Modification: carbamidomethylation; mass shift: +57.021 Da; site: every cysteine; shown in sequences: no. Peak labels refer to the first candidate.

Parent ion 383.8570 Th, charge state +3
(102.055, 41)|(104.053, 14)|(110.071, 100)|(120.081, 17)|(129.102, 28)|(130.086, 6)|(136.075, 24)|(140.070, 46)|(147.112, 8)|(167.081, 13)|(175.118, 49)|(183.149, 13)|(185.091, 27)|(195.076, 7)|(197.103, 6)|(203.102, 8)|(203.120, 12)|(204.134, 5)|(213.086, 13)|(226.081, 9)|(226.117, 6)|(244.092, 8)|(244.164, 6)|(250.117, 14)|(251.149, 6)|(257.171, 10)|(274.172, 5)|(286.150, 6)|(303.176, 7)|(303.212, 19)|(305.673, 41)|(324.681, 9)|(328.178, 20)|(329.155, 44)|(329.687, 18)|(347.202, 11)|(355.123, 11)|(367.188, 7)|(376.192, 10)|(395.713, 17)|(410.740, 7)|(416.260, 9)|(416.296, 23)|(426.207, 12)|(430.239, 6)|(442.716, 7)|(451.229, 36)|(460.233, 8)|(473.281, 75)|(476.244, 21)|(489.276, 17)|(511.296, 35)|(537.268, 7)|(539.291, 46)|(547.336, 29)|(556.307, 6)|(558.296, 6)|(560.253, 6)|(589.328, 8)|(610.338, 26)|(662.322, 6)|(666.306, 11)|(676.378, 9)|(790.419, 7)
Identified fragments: 175.118 is y1+, 102.055 is a1+, 451.229 is y7-H2O++, 547.336 is y4+, 416.296 is y3+, 303.212 is y2+, 329.687 is y5-H2O++, 395.713 is y6++, 104.053 is immonium M, 213.086 is b2-H2O+, 676.378 is y5+, 460.233 is y7++, 203.102 is a2+, 790.419 is y6+, 274.172 is y4++
ID: ETENEMLKR (confident, 99%)
Mods: none | Elemental formula: C46H80N14O18S | Monoisotopic mass: 1148.5496 Da | Error: -0.3 ppm | Intensity explained: 26% | Bonds covered: 7 of 8 | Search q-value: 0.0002 | Protein: Major antigen-like (LOC116302485, A0A6P8ILG1) | Neutral mass: 1148.549 Da | Order not fixed by the main ion series: E1-T2
Apparently also in the isolation window: DGHLHIEATR (3+, m/z 383.53): 347.202 is y3+, 476.244 is y4+, 560.253 is b5+, 589.328 is y5+

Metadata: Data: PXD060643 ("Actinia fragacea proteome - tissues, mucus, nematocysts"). The specimen is from Actinia fragacea. Recorded for this sample: extract: SDT buffer protein extract, trypsin digest. Enzyme used for proteolysis: trypsin. Source instrument: Q Exactive HF.